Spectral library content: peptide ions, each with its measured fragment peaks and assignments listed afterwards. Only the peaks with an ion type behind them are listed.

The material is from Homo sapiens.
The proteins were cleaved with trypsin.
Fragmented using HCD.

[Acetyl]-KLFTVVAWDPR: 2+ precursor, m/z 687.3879
120.082 / 112 [F immonium]
143.119 / 120 [a1+]
158.094 / 28 [y1-NH3+]
159.092 / 15 [W immonium]
171.114 / 29 [b1+]
173.130 / 80 [int. TV-CO]
175.120 / 159 [y1+]
201.125 / 67 [int. TV]
213.088 / 15 [int. DP]
249.125 / 30 [int. FT]
255.146 / 57 [y2-NH3+]
256.203 / 419 [a2+]
261.160 / 15 [int. LF]
267.171 / 16 [b2-NH3+]
270.184 / 16 [int. VVA]
272.173 / 1000 [y2+]
284.199 / 158 [b2+]
431.267 / 98 [b3+]
514.303 / 50 [b4-H2O+]
532.316 / 27 [b4+]
613.369 / 30 [b5-H2O+]
644.320 / 62 [y5+]
743.390 / 119 [y6+]
842.461 / 54 [y7+]
943.503 / 73 [y8+]
1090.570 / 134 [y9+]
Confidence in the match: 98%

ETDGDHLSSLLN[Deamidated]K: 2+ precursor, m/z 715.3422
110.071 / 22 [H immonium]
129.102 / 179 [y1-H2O+]
130.086 / 136 [y1-NH3+]
147.112 / 201 [y1+]
203.102 / 35 [a2+]
213.086 / 32 [b2-H2O+]
244.128 / 44 [y2-H2O+]
262.138 / 330 [y2+]
375.222 / 164 [y3+]
453.204 / 35 [int. DHLS]
456.761 / 140 [y8++]
542.785 / 260 [y10++]
575.338 / 35 [y5+]
600.295 / 112 [y11++]
637.218 / 102 [b6-H2O+]
650.822 / 111 [y12++]
655.226 / 34 [b6+]
662.370 / 197 [y6+]
706.336 / 1000 [precursor-H2O++]
750.303 / 43 [b7-H2O+]
768.319 / 44 [b7+]
775.450 / 143 [y7+]
855.336 / 44 [b8+]
912.515 / 119 [y8+]
924.373 / 49 [b9-H2O+]
942.364 / 42 [b9+]
1037.443 / 104 [b10-H2O+]
1055.465 / 103 [b10+]
1150.535 / 92 [b11-H2O+]
1168.538 / 87 [b11+]
1199.586 / 93 [y11+]
1265.570 / 50 [b12-H2O+]
1283.570 / 121 [b12+]
Confidence in the match: 99%

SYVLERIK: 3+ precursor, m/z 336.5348
129.103 / 37 [y1-H2O+]
130.087 / 41 [y1-NH3+]
136.076 / 378 [Y immonium]
147.113 / 41 [y1+]
185.165 / 247 [int. VL-CO]
213.160 / 44 [int. VL]
215.139 / 16 [int. LE-CO]
223.108 / 1000 [a2+]
235.145 / 160 [int. YV-CO]
243.134 / 16 [int. LE]
251.103 / 61 [b2+]
260.197 / 16 [y2+]
263.139 / 26 [int. YV]
264.170 / 11 [y4-H2O++]
286.151 / 41 [int. ER]
329.717 / 151 [y5++]
379.251 / 95 [y6++]
398.288 / 13 [y3-H2O+]
399.234 / 88 [int. LER]
416.299 / 123 [y3+]
498.306 / 49 [int. VLER]
512.318 / 24 [int. LERI]
527.332 / 72 [y4-H2O+]
528.319 / 63 [y4-NH3+]
545.342 / 568 [y4+]
640.416 / 37 [y5-H2O+]
641.401 / 46 [y5-NH3+]
658.426 / 559 [y5+]
757.492 / 29 [y6+]
Confidence in the match: 99%